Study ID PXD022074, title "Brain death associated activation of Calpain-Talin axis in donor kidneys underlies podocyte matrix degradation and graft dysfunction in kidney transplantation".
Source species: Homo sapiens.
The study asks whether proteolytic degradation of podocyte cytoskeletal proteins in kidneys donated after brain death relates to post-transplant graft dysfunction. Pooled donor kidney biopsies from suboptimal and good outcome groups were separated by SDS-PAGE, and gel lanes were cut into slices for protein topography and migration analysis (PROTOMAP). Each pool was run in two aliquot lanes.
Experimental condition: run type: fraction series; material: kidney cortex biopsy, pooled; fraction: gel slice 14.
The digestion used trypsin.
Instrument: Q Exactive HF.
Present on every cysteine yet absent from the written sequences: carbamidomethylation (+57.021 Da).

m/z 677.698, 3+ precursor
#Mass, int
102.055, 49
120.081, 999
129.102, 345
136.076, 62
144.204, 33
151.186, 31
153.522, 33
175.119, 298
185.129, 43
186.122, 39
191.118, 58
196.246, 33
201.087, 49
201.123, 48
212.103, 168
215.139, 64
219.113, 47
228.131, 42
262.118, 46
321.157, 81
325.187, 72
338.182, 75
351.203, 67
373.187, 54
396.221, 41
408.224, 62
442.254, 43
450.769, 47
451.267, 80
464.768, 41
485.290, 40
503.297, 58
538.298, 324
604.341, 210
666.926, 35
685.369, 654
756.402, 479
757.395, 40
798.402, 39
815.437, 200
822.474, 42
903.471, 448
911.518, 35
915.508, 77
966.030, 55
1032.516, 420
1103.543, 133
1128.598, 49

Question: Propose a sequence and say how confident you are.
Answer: FNKITPNLAEFAFSLYR 99%

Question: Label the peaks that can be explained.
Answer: 102.055: imm(E) | 120.081: imm(F) | 136.076: imm(Y) | 175.119: y1 | 185.129: int LA | 191.118: int FA-CO | 201.087: int AE | 201.123: int SL | 212.103: int PN | 215.139: int IT | 219.113: int FA | 262.118: b2 | 321.157: y2-NH3 | 325.187: int PNL | 338.182: y2 | 351.203: b6 2+ | 373.187: b3-NH3 | 396.221: int PNLA | 408.224: b7 2+ | 451.267: y3 | 464.768: b8 2+ | 485.290: b4-H2O | 503.297: b4 | 538.298: y4 | 604.341: b5 | 685.369: y5 | 756.402: y6 | 815.437: b7 | 903.471: y7 | 1032.516: y8 | 1103.543: y9 | 1128.598: b10

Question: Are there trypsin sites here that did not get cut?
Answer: After K3; 1 in total.

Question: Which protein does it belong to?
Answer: Alpha-1-antitrypsin (SERPINA1, P01009), residues 47 to 63.

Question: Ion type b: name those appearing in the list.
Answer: b2, b4, b5, b6, b7, b8 and b10.